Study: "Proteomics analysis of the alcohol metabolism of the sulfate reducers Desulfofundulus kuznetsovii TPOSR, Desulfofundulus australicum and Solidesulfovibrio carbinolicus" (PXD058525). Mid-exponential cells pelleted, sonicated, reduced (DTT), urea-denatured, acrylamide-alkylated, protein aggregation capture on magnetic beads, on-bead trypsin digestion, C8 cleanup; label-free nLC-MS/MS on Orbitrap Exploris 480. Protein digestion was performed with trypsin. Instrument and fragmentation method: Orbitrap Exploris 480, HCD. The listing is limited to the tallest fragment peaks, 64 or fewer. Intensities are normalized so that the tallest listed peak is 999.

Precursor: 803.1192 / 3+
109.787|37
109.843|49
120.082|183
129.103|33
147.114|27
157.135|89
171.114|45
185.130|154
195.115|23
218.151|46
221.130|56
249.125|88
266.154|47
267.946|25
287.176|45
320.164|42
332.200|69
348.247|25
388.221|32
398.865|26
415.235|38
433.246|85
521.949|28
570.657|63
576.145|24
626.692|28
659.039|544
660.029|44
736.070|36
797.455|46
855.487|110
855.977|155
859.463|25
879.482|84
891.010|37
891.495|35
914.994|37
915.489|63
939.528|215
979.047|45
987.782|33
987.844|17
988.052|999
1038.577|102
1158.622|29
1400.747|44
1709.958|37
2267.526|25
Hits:
#1 IAFTPPAPLVELEAVVREAGEAK	high
Error: +8.3 ppm | Intensity explained: 63% | Cleavages seen: 10 of 22 | Protein match: Polyribonucleotide nucleotidyltransferase (pnp, A0A4V0YQN0) | Position in protein: 235-257 | Neutral mass: 2406.336 Da | Stretches of unproven order: I1-A2, P6-A7, P8-V10, E11-L12, E13-V15, V16-E21
Ion assignments: {"120.082": "imm(F)", "129.103": "y1-H2O", "147.114": "y1", "157.135": "a2", "171.114": "int. AV", "185.130": "b2", "195.115": "int. PP", "218.151": "y2", "221.130": "int. FT-CO", "249.125": "int. FT", "266.154": "int. PPA", "320.164": "int. AFT", "332.200": "b3", "415.235": "b4-H2O", "433.246": "b4", "855.487": "y16 2+", "859.463": "y8", "939.528": "y18 2+", "979.047": "y19-H2O 2+", "988.052": "y19 2+", "1038.577": "y20 2+", "1158.622": "y11", "1400.747": "y13", "1709.958": "y16"}